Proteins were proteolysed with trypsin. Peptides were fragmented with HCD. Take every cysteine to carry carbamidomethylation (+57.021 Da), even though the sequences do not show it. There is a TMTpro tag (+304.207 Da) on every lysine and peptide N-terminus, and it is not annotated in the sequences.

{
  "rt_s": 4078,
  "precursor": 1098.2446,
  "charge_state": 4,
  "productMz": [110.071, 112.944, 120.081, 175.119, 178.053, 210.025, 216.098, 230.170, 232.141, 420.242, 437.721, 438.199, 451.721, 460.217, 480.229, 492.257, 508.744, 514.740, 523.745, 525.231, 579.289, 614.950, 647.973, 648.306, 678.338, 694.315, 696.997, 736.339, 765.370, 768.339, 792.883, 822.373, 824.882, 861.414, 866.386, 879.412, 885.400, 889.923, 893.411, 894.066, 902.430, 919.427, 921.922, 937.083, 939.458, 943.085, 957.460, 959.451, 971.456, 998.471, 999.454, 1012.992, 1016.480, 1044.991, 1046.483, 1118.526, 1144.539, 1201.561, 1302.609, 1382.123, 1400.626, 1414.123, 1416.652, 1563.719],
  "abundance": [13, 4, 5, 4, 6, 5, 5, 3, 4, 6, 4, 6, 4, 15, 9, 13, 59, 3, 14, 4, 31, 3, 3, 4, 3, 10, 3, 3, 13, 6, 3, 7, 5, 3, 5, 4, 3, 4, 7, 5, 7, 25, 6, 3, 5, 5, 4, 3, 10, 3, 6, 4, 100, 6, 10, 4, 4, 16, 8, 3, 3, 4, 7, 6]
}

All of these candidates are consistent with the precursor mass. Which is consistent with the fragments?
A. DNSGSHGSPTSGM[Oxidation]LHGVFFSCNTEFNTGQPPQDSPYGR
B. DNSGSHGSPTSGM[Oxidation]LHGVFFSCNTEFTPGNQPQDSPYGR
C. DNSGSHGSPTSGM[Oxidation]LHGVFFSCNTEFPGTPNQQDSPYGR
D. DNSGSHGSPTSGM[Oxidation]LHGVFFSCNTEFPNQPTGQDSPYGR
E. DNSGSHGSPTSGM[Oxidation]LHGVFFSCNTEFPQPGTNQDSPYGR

Candidate A. Looking at matched b and y ions, we get 37 for A, 32 for B, 30 for C, 31 for D and 30 for E.

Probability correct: 99%
Peaks accounted for: 110.07 -> imm H, 120.08 -> imm F, 175.12 -> y1+, 216.10 -> internal NT, 232.14 -> y2+, 420.24 -> b1+, 438.20 -> internal PPQD, 451.72 -> b6++, 460.22 -> y8++, 480.23 -> b7++, 492.26 -> y4+, 508.74 -> y9++, 514.74 -> b8-H2O++, 523.75 -> b8++, 525.23 -> internal PPQDS, 579.29 -> y5+, 614.95 -> b16+++, 647.97 -> b17+++, 648.31 -> b17+++ iso1, 678.34 -> b4+, 694.32 -> y6+, 697.00 -> b18+++, 765.37 -> b5+, 768.34 -> b13++, 822.37 -> y7+, 824.88 -> b14++, 866.39 -> b22+++, 885.40 -> b6-NH3+, 893.41 -> b15++, 902.43 -> b6+, 919.43 -> y8+, 921.92 -> b16++, 943.09 -> b24+++, 959.45 -> b7+, 971.46 -> b17++, 998.47 -> y9-H2O+, 999.45 -> y9-NH3+, 1016.48 -> y9+, 1044.99 -> b18++, 1046.48 -> b8+, 1118.53 -> b19++, 1144.54 -> y10+, 1201.56 -> y11+, 1302.61 -> y12+, 1414.12 -> b24++, 1416.65 -> y13+, 1563.72 -> y14+